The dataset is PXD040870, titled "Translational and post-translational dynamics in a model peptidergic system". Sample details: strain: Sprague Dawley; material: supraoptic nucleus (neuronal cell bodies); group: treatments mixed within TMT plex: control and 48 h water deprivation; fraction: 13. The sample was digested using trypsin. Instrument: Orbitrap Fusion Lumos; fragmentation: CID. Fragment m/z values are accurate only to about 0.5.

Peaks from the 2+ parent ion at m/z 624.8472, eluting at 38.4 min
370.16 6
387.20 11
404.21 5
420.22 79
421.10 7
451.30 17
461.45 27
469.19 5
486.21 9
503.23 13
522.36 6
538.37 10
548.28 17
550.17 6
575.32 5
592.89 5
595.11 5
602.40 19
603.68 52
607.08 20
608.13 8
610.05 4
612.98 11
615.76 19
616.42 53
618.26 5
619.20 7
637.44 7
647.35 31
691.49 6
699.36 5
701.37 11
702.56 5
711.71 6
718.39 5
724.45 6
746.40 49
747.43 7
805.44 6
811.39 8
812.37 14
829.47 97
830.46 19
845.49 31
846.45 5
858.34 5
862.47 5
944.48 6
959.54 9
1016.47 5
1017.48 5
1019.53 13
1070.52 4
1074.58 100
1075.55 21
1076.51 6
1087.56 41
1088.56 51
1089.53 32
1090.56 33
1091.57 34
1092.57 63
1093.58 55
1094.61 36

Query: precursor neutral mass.
1247.680 Da, i.e. (m/z − 1.00728) × 2.

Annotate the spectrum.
{"y3 +NDR": 404.21, "y4 +V": 503.23, "y5 +V": 602.40, "y6 +V": 701.37, "y7 +Q": 829.47, "b1 +(+304.21)-D": 420.22, "b2 +Q": 548.28, "b3 +V": 647.35, "b4 +V": 746.40, "b5 +V": 845.49, "b6 +N": 959.54, "b7 +D": 1074.58, "y3-NH3": 387.20, "y4-NH3": 486.21, "y7-H2O": 811.39, "y7-NH3": 812.37, "a4": 718.39, "precursor-H2O²⁺": 615.76, "b1 13C": 421.10, "y6 13C": 702.56, "b4 13C": 747.43, "y7 13C": 830.46, "b5 13C": 846.45, "b7 13C": 1075.55}

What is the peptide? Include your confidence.
(+304.21)-DQVVVNDR
Confidence in the match: 99%

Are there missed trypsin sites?
No, none.